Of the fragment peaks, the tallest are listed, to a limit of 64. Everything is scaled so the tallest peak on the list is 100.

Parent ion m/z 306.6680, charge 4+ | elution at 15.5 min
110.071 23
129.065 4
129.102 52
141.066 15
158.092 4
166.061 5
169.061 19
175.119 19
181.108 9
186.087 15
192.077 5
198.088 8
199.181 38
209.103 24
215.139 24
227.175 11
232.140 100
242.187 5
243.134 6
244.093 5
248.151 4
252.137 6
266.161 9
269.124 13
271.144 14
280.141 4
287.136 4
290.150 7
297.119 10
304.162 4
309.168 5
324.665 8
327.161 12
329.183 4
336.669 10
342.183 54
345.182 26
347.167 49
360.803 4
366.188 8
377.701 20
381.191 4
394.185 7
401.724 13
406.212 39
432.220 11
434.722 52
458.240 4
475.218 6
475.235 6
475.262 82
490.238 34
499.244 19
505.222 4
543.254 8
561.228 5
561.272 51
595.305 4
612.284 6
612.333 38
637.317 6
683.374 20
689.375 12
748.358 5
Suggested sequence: IIEGGAAHKDGR 99%
Calculated monoisotopic mass: 1222.6418 Da
Error: +0.9 ppm
Bond coverage: 10 of 11
Organism: Homo sapiens
Neutral mass: 1222.643 Da
Residues whose order the peaks leave open: none
Annotated peaks:
175.119 → y1
232.140 → y2
347.167 → y3
475.262 → y4
342.183 → y6++
377.701 → y7++
252.137 → y7+++
406.212 → y8++
271.144 → y8+++
434.722 → y9++
290.150 → y9+++
499.244 → y10++
227.175 → b2
612.333 → b7
158.092 → y1-NH3
458.240 → y4-NH3
490.238 → y10-H2O++
199.181 → a2
129.065 → internal GA
181.108 → internal AH-CO
186.087 → internal GGA
209.103 → internal AH
215.139 → internal IE-CO
243.134 → internal IE
244.093 → internal EGG
266.161 → internal HK
280.141 → internal AAH
381.191 → internal HKD
110.071 → imm. H

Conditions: The biological material was derived from Homo sapiens. Experimental condition: clinical group: histologically normal; time: adult; material: frontal cortex; extract: basic reversed-phase peptide fractionation; method: basic reversed-phase fractionation, LTQ Orbitrap Elite; fraction: 24. The peptides come from proteins digested with trypsin. Method used for fragmentation: HCD.